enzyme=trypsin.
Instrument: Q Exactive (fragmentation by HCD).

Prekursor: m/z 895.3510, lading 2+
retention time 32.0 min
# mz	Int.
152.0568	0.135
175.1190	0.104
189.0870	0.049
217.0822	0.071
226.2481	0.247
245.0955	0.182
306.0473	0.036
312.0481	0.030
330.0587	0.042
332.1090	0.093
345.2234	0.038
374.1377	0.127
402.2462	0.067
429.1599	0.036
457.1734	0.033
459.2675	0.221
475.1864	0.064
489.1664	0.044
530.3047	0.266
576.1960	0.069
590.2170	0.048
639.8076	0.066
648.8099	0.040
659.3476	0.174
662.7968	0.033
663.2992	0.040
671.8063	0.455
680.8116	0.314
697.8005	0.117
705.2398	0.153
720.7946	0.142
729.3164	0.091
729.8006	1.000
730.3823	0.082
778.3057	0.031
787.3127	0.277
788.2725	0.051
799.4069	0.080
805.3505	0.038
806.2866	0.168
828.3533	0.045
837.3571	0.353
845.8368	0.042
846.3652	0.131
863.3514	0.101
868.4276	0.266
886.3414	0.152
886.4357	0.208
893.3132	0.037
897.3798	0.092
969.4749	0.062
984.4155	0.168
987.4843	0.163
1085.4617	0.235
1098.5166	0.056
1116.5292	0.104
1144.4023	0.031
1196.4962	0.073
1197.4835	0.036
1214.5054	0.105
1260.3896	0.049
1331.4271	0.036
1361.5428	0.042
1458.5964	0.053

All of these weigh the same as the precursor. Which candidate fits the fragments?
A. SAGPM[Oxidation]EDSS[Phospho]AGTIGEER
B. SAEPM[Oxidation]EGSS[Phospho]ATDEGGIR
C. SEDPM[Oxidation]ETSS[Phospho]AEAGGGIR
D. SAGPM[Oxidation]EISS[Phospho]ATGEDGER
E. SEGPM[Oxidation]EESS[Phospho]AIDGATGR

Answer C: SEDPM[Oxidation]ETSS[Phospho]AEAGGGIR. Matching b and y ions: 1 for A, 4 for B, 24 for C, 1 for D and 3 for E.

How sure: 0.99
Fragment ions: 729.8006 -> y14²⁺; 680.8116 -> y14-H3PO4²⁺; 787.3127 -> y15²⁺; 530.3047 -> y6; 1085.4617 -> y11; 459.2675 -> y5; 886.4357 -> y10-H3PO4; 245.0955 -> internal PM[Oxidation]; 659.3476 -> y7; 806.2866 -> b7; 984.4155 -> y10; 987.4843 -> y11-H3PO4; 705.2398 -> b6; 886.3414 -> precursor-H2O²⁺; 720.7946 -> y14-H2O²⁺; 846.3652 -> precursor-H3PO4²⁺; 374.1377 -> internal PM[Oxidation]E; 697.8005 -> y14-CH4SO²⁺; 1214.5054 -> y12; 1116.5292 -> y12-H3PO4; 175.1190 -> y1; 863.3514 -> precursor-CH4SO²⁺; 332.1090 -> b3; 897.3798 -> y9; 730.3823 -> y8; 799.4069 -> y9-H3PO4; 1196.4962 -> y12-H2O; 217.0822 -> b2; 576.1960 -> b5; 402.2462 -> y4; 475.1864 -> internal PM[Oxidation]ET; 1458.5964 -> y14; 788.2725 -> b7-H2O; 189.0870 -> a2; 1260.3896 -> b11; 489.1664 -> internal EDPM[Oxidation]; 1361.5428 -> y13; 345.2234 -> y3; 893.3132 -> b8; 1197.4835 -> y12-NH3; 429.1599 -> b4; 1331.4271 -> b12; 778.3057 -> y15-H2O²⁺